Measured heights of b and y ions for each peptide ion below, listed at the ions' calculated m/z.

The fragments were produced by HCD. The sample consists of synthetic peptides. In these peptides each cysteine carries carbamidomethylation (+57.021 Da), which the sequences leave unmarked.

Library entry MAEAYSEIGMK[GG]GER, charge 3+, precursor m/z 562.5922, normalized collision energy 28
175.119 | 9 (y1)
203.085 | 38 (b2)
302.164 | 3 (y4 2+)
304.162 | 2 (y2)
332.127 | 15 (b3)
361.183 | 27 (y3)
367.684 | 7 (y5 2+)
396.195 | 12 (y6 2+)
403.165 | 5 (b4)
452.737 | 14 (y7 2+)
517.258 | 3 (y8 2+)
560.774 | 18 (y9 2+)
566.228 | 4 (b5)
603.321 | 23 (y4)
642.306 | 27 (y10 2+)
653.260 | 2 (b6)
677.825 | 23 (y11 2+)
734.361 | 18 (y5)
742.346 | 31 (y12 2+)
777.865 | 27 (y13 2+)
782.303 | 5 (b7)
791.383 | 100 (y6)
904.467 | 33 (y7)
952.408 | 2 (b9)
1033.510 | 15 (y8)
1120.542 | 28 (y9)
1283.605 | 5 (y10)
1354.642 | 2 (y11)

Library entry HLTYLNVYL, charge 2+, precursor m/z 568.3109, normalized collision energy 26
132.102 | 10 (y1)
251.150 | 2 (b2)
295.165 | 41 (y2)
314.676 | 5 (b5 2+)
352.198 | 2 (b3)
371.698 | 9 (b6 2+)
421.232 | 9 (b7 2+)
515.261 | 7 (b4)
628.345 | 9 (b5)
742.388 | 68 (b6)
841.457 | 100 (b7)
1004.520 | 13 (b8)

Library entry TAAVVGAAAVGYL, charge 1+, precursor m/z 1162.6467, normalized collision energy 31
173.092 | 9 (b2)
244.129 | 45 (b3)
295.165 | 6 (y2)
343.198 | 86 (b4)
442.266 | 33 (b5)
451.255 | 9 (y4)
499.287 | 23 (b6)
570.325 | 52 (b7)
641.362 | 100 (b8)
712.399 | 82 (b9)
811.467 | 13 (b10)
868.489 | 7 (b11)